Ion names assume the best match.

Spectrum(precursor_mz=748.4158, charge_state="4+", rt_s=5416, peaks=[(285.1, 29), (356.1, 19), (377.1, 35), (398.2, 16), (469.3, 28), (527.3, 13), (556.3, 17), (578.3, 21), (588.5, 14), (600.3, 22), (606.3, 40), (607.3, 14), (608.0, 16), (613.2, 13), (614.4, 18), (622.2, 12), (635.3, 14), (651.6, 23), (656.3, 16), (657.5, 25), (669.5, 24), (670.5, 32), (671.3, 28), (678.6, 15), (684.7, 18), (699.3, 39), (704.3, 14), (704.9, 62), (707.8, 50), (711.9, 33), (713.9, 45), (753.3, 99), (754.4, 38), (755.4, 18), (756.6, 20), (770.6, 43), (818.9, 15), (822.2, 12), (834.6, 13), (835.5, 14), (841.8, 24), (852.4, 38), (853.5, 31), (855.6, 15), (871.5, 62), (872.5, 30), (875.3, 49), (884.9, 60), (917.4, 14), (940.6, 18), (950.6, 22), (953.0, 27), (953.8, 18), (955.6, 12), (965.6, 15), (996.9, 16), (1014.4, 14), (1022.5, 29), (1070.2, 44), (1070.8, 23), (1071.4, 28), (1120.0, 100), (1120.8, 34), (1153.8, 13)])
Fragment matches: y2+ 285.1, y3+ 398.2, y4+ 527.3, y5+ 656.3, y6+ 753.3, y6++ 377.1, y7+ 852.4, y8+ 965.6, y9+ 1022.5, y15++ 818.9, y16++ 875.3, y18++ 953.0, b5+ 469.3, b6+ 556.3, b7+ 669.5, b9+ 871.5, b16++ 770.6, b17++ 834.6, b18++ 884.9, b19+++ 614.4, b22++ 1070.2, b22+++ 713.9, b23++ 1120.0, b14++ or y19+++ 678.6, y6+ iso1 754.4, b9+ iso1 872.5
Proposed peptides:
- GAIVKSISDSKGVLIAKTAEGLVPEEIHE 0.99
Mods: none
Mass error: +0.2 ppm
Share of listed intensity explained: 52%
Backbone bonds with an ion: 19 of 28
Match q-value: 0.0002
Protein match: NADP-specific glutamate dehydrogenase (gdh1, P78804)
Organism: Schizosaccharomyces pombe
Order not fixed by the main ion series: G1-K5, S8-D9, S10-K11, G12-V13, I15-A16, H28-E29

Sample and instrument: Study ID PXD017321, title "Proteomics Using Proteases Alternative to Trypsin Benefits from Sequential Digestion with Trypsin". The origin of the sample is Schizosaccharomyces pombe OY26. The sample: strain: oy26; material: whole cell lysate; extract: in-gel digest with GluC. Protease: Glu-C. Instrument: LTQ Orbitrap Elite, CID. Fragment m/z values are accurate only to about 0.5.